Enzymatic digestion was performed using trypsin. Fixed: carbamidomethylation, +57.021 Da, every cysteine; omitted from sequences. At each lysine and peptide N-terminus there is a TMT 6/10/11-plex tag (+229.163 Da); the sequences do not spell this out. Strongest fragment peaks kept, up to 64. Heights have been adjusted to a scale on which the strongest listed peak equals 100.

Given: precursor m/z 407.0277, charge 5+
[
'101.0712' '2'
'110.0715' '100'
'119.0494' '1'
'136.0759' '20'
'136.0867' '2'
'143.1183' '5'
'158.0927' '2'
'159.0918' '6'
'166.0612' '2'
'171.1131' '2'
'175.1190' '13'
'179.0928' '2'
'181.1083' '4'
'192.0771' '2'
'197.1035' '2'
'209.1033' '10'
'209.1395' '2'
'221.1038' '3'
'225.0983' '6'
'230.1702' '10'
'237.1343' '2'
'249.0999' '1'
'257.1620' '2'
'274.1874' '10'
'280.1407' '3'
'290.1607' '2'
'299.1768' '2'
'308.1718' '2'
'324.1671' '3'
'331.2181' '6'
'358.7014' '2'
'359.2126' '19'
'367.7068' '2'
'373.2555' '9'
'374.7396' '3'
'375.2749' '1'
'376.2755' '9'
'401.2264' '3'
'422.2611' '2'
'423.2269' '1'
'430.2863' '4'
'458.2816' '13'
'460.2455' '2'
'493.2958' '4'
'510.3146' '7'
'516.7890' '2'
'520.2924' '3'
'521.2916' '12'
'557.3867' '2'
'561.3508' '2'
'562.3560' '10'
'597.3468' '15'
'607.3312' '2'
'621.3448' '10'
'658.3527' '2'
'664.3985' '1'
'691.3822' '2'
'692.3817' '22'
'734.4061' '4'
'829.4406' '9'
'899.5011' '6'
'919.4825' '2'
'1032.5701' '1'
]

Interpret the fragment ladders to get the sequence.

Converting the precursor at m/z 407.0277 (5+) to neutral mass gives 2030.102 Da.

y ladder (C-terminus first), start = water + proton (19.018):
y1 175.1190: +156.1012 = R
y2 274.1874: +99.0684 = V
y3 373.2555: +99.0681 = V
y4 510.3146: +137.0591 = H
y5 597.3468: +87.0322 = S
y6 734.4061: +137.0593 = H
y8 919.4825: +185.0764 = a mass that would fit A + N, or G + Q
y9 1032.5701: +113.0876 = L/I
Whole peptide (MH+) minus the last y ion: 998.54 = a gap (residues unknown)

The b series goes from the N-terminus, and its starting value is a proton (1.007):
b1 359.2126: +358.2053 = E with the terminal +229.16
b2 458.2816: +99.0690 = V
b3 621.3448: +163.0632 = Y
b4 692.3817: +71.0369 = A
b5 829.4406: +137.0589 = H

b 829.4406 plus y 1032.5701 differs from the neutral mass plus two protons by 170.11 = a mass that would fit A + V, or G + L/I

Result: EVYAH[170.11]L[185.0764]HSHVVR, incomplete where a mass is shown. L = Leu or Ile.

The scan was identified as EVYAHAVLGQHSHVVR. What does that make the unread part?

170.11: AV, 170.106 by calculation
185.0764: GQ, 185.080 by calculation
The whole peptide comes to 2030.101 Da, against 2030.102 measured.

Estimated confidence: 0.99
Peak labels:
Imm-Q: 101.07
Imm-H: 110.07
Imm-Y: 136.08
int AV-28: 143.12
y1-17: 158.09
int AV: 171.11
y1: 175.12
int AH-28: 181.11
int HS-28: 197.10
int AH: 209.10
int HV-28: 209.14
int HS: 225.10
whole tag: 230.17
int HV: 237.13
y2-17: 257.16
y2: 274.19
int AHA: 280.14
y5^2+: 299.18
int HAV: 308.17
int SHV: 324.17
a1: 331.22
y6-18^2+: 358.70
b1: 359.21
y6^2+: 367.71
y3: 373.26
y7-17^2+: 423.23
a2: 430.29
b2: 458.28
y8^2+: 460.25
y4: 510.31
y9^2+: 516.79
y5: 597.35
b3: 621.34
b4: 692.38
y6: 734.41
b5: 829.44
y8: 919.48
y9: 1032.57